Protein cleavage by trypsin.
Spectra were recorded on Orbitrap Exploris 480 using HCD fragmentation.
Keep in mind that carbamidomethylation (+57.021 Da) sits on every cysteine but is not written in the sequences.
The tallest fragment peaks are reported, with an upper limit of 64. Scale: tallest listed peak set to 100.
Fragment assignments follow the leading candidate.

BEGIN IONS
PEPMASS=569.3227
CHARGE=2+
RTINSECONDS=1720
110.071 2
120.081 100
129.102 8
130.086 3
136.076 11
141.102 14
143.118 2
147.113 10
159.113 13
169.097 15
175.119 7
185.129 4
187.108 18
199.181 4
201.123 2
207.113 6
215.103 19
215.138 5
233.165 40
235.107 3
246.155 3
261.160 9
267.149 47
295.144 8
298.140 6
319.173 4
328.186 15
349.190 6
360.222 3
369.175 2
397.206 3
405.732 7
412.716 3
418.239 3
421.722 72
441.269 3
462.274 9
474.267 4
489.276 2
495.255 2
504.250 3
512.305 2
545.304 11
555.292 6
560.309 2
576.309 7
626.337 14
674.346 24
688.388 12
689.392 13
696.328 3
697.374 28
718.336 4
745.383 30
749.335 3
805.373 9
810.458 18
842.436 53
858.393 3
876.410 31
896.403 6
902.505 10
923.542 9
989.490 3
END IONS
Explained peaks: {"y7": 697.374, "b2": 215.103, "a2": 187.108, "y8": 810.458, "b3": 328.186, "y6": 626.337, "y9(2+)": 462.274, "y9": 923.542, "y8(2+)": 405.732, "y1": 175.119, "y7(2+)": 349.190, "y3": 319.173, "y4": 418.239, "b4": 441.269, "b5": 512.305, "imm H": 110.071}
Best candidate: DVLLAAHVGSR
Probability: 0.99
Other possibilities: n/a
PTMs: none | Monoisotopic mass: 1136.6302 Da | Bond coverage: 7 of 10 | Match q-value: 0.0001 | Measured neutral mass: 1136.631 Da | Order not shown by the fragments: D1-V2, A6-H7, G9-S10
Probable co-eluting peptide: FIASYGTSYK (2+, m/z 568.78): y1 147.113, b2 261.160, y3 397.206, y6 718.336, y7 805.373, y8 876.410, y9 989.490